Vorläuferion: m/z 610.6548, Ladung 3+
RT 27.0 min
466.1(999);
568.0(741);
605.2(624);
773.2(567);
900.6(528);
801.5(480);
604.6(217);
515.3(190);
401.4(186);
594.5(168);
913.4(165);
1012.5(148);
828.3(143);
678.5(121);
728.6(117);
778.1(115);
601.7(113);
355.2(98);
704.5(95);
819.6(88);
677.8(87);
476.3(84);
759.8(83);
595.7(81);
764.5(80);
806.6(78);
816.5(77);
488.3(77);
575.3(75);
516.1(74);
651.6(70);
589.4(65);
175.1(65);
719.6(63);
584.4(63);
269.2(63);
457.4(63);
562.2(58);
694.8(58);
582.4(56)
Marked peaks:
y1	175.1
y4	476.3
y6	704.5
y7	801.5
y7(2+)	401.4
y8	900.6
y13(2+)	773.2
y14(3+)	568.0
b7(2+)	466.1
b8(2+)	515.3
b11(2+)	677.8
b12(2+)	728.6
b13(2+)	778.1
b14(2+)	828.3
b2-17	269.2
b7-17	913.4
b8-17	1012.5
b12-18(2+)	719.6
b14-18(2+)	819.6
a3	355.2
Leading candidate: ERPFREDVPVETVTR
ID confidence: secure
Calculated mass: 1828.9432 Da
Precursor error: -0.3 ppm
Intensity explained: 69%
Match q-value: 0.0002
Measured neutral mass: 1828.943 Da

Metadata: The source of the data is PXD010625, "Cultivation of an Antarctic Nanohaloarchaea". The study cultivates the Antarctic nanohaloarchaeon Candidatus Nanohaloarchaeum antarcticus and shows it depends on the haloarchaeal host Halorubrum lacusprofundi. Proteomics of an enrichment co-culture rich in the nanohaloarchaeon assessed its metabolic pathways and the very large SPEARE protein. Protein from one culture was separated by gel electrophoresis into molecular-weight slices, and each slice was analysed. Experimental condition: run type: fraction series; organism: Candidatus Nanohaloarchaeum antarcticus with Halorubrum lacusprofundi (enrichment co-culture); material: cells (whole cell protein extract); extract: SDS-PAGE gel slice, in-gel trypsin digest; fraction: gel slice 95-175 kDa. Protease for the digest: trypsin. The instrument was Orbitrap Fusion Lumos. Fragments were measured at unit resolution, so match them within 0.5 m/z.